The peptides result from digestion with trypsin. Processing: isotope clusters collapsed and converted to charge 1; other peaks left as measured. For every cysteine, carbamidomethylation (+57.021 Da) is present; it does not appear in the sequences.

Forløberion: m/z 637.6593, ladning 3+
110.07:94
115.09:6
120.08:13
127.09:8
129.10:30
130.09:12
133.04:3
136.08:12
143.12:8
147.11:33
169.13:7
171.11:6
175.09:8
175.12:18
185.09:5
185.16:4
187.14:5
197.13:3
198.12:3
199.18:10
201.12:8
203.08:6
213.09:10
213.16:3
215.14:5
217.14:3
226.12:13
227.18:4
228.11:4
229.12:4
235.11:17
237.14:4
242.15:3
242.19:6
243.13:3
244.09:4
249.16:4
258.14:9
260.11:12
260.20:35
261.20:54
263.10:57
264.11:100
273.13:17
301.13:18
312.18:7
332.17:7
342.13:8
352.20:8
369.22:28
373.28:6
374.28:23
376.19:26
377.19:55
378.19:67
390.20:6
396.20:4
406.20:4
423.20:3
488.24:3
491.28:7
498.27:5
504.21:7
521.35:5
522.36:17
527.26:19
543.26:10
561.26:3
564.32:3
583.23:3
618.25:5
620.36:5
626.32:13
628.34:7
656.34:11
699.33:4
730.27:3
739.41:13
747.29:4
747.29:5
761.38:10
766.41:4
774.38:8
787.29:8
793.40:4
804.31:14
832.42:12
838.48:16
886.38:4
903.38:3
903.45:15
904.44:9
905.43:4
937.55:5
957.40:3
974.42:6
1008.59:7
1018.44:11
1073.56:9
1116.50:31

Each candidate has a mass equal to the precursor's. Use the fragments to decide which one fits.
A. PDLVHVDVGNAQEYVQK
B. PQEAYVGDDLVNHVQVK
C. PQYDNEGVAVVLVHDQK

Option C: PQYDNEGVAVVLVHDQK.

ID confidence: 99%
Ions assigned:
| m/z | ion |
|---|---|
| 110.07 | immonium H |
| 129.10 | y1-H2O |
| 130.09 | y1-NH3 |
| 136.08 | immonium Y |
| 147.11 | y1 |
| 198.12 | a2 |
| 226.12 | b2 |
| 258.14 | y2-NH3 |
| 390.20 | y3 |
| 504.21 | b4 |
| 527.26 | y4 |
| 618.25 | b5 |
| 626.32 | y5 |
| 730.27 | b6-NH3 |
| 739.41 | y6 |
| 747.29 | b6 |
| 761.38 | b14^2 |
| 787.29 | b7-NH3 |
| 804.31 | b7 |
| 838.48 | y7 |
| 903.38 | b8 |
| 937.55 | y8 |
| 957.40 | b9-NH3 |
| 974.42 | b9 |
| 1008.59 | y9 |